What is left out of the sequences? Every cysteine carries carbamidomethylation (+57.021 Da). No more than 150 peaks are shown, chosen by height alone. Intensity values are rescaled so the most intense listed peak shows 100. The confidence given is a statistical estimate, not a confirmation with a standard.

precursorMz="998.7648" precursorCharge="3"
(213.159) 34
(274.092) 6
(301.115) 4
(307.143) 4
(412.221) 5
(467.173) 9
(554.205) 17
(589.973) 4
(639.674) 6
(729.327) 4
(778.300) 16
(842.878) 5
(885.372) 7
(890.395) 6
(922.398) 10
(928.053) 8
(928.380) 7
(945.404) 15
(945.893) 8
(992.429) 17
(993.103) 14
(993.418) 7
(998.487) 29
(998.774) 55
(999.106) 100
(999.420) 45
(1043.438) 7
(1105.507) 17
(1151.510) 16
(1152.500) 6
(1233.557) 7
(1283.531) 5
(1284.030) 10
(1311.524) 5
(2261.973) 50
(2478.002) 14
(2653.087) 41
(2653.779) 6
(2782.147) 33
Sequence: LVESSGCPALDCPESHQITLSHSCCK plus a sodium ion in place of a proton (+21.982 Da), site not determined (probable)
Protein: Protein kinase C-binding protein NELL2 (NELL2, Q99435) | Species: Homo sapiens
Ion assignments: 213.159 is b2+ | 307.143 is y2+ | 467.173 is y3+ | 554.205 is y4+ | 729.327 is y12++ | 778.300 is y6+ | 922.398 is y15++ | 928.053 is y24+++ | 928.380 is y24+++ 13C | 992.429 is y8+ | 993.418 is b18-NH3++ | 1105.507 is y9+ | 1151.510 is b11+ | 1233.557 is y10+ | 1283.531 is y22++ | 1284.030 is y22++ 13C | 1311.524 is b12+ | 2261.973 is y19+ | 2653.087 is y23+ | 2782.147 is y24+

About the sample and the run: The sample was sourced from Homo sapiens. Sample conditions: material: cerebrospinal fluid. Protease: trypsin. Measured on Q Exactive. Note that fragments of known charge are reported as if singly charged.